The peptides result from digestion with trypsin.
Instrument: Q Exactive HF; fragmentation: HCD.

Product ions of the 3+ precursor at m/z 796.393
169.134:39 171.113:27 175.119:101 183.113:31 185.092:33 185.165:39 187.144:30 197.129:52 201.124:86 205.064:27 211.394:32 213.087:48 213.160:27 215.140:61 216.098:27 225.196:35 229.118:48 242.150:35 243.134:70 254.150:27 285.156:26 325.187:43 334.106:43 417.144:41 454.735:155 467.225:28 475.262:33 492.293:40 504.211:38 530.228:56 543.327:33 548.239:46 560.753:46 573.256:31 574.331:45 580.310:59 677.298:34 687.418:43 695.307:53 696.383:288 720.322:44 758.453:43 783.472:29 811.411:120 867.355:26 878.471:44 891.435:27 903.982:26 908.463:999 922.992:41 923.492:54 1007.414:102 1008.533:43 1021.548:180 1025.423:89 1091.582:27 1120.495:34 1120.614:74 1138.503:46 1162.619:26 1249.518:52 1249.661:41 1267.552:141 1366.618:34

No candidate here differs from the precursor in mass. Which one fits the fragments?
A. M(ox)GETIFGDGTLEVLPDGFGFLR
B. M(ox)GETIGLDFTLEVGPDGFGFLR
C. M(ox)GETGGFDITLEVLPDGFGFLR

Result: A, M(ox)GETIFGDGTLEVLPDGFGFLR. The b and y ions that match come to 18 for A, 9 for B and 15 for C.

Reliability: very high
Peaks accounted for: 175.119 (y1), 492.293 (y4), 696.383 (y6), 811.411 (y7), 908.463 (y8), 454.735 (y8 2+), 1021.548 (y9), 1120.614 (y10), 1249.661 (y11), 205.064 (b2), 334.106 (b3), 548.239 (b5), 695.307 (b6), 867.355 (b8), 1025.423 (b10), 1138.503 (b11), 1267.552 (b12), 1366.618 (b13), 475.262 (y4-NH3), 891.435 (y8-NH3), 417.144 (b4-H2O), 530.228 (b5-H2O), 677.298 (b6-H2O), 1007.414 (b10-H2O), 1120.495 (b11-H2O), 185.092 (internal-PD-CO), 185.165 (internal-VL-CO), 187.144 (internal-TI-CO), 197.129 (internal-TI-H2O), 201.124 (internal-EV-CO), 213.087 (internal-PD), 213.160 (internal-VL), 215.140 (internal-TI), 229.118 (internal-EV), 243.134 (internal-LE)